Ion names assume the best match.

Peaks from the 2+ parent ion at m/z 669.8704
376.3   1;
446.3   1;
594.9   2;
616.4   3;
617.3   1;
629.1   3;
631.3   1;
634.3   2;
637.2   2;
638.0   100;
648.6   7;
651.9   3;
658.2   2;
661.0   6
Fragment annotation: 661.0 is parent-H2O(2+)
First choice: [TMT6plex]-SEM[Oxidation]EQLK[TMT6plex] (more likely than not, 75%) or [TMT6plex]-TDAVAEM[Oxidation]K[TMT6plex] (less likely, 5%)
More than one sequence is compatible with the scan.
Precursor neutral mass: 1337.726 Da

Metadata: Source organism: Homo sapiens. Protease: trypsin. MS2 spectra: CID, acquired on Orbitrap Fusion. Fragment tolerance: 0.5 m/z.